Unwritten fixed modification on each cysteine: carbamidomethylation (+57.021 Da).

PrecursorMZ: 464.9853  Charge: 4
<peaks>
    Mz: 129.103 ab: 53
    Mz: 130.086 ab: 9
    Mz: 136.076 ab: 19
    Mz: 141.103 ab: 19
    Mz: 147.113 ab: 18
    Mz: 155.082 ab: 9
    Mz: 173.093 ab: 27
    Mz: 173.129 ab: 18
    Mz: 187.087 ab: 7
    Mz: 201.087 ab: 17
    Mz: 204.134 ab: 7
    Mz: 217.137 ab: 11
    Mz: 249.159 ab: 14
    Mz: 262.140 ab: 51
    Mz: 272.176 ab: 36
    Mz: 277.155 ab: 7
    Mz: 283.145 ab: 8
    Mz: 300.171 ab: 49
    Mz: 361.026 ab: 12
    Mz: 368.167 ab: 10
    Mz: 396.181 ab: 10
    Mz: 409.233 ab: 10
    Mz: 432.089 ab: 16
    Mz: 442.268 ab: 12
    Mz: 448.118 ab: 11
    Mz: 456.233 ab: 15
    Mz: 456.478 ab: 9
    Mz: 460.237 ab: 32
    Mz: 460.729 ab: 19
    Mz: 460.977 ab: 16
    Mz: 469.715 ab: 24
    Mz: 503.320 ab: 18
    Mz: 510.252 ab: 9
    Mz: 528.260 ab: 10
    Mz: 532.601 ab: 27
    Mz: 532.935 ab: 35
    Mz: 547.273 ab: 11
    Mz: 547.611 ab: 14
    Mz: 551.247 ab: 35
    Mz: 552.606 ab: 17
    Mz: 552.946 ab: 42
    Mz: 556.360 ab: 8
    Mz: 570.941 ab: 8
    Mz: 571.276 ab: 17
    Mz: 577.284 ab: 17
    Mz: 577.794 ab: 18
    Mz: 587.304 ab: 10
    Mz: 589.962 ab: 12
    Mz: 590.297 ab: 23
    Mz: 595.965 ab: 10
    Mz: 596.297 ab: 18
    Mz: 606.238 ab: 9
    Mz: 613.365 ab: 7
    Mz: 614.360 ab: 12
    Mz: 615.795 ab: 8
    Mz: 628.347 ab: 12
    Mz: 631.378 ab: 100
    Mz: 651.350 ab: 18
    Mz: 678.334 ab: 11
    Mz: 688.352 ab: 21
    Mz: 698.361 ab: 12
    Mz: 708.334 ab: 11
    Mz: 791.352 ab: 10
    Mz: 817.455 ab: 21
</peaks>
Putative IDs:
#1 AEKIWKYFGKNDDDK - 0.99
Modifications: none
Chemical formula: C85H125N21O26
Calculated monoisotopic mass: 1855.9105 Da
Bond coverage: 11 of 14
Neutral mass: 1855.912 Da
Order not fixed by the main ion series: G9-K10, N11-D13
Fragment matches:
y1: 147.113
y2: 262.140
y5: 606.238
y7: 791.352
y7^2: 396.181
y8^2: 469.715
y9^2: 551.247
y11^2: 708.334
y12^3: 510.252
y13^3: 552.946
y14^3: 595.965
b2: 201.087
b4: 442.268
b5: 628.347
b13^3: 532.601
b14^3: 570.941
y1-18: 129.103
y1-17: 130.086
a2: 173.093
p-17^4: 460.729
int. KIWK: 556.360
imm(Y): 136.076
p-17^4 M+1: 460.977
b13^3 M+1: 532.935
b14^3 M+1: 571.276
y14^3 M+1: 596.297

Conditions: The sample under study is from Homo sapiens. The proteins were cleaved with trypsin. Fragmentation mode: HCD.